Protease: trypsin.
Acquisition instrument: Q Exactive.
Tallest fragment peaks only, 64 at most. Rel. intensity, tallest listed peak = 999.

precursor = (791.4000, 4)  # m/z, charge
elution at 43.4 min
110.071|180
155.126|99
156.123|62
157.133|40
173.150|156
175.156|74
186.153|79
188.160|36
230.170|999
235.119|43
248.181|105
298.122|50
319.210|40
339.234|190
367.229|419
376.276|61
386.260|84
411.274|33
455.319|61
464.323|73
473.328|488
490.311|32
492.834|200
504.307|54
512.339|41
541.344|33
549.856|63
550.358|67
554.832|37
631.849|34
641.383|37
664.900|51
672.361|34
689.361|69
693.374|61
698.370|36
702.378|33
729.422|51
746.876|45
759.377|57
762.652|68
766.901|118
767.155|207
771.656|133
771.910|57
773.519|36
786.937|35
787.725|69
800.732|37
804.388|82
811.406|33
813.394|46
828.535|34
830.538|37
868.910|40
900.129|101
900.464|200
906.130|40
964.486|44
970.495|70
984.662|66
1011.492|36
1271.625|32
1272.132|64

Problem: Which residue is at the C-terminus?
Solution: Lysine (K).

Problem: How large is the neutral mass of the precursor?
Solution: 3161.571 Da, the result of (m/z minus 1.00728) times 4.

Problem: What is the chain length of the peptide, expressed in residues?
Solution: Residues: 20.

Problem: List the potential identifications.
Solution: (tmt)-HPK(tmt)GEEGS(ph)DDDETENGPK(tmt)PK(tmt) (confident, 99%)

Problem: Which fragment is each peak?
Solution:
immonium H	110.071
cleaved tag	230.170
a(1)	339.234
b(1)	367.229
y(1)	376.276
b(3)++	411.274
y(2)-H2O	455.319
y(4)++	464.323
y(2)	473.328
y(5)++	492.834
b(5)++	504.307
internal-PK(tmt)G	512.339
y(6)-NH3++	541.344
y(6)++	549.856
y(6)++ isotope	550.358
b(8)-H3PO4++	631.849
internal-PK(tmt)GE	641.383
y(8)++	664.900
b(9)-H3PO4++	689.361
y(9)++	729.422
b(10)-H3PO4++	746.876
p-H3PO4++++	766.901
p-H3PO4++++ isotope	767.155
y(10)++	786.937
b(11)-H3PO4++	804.388
b(12)-H3PO4++	868.910
y(5)	984.662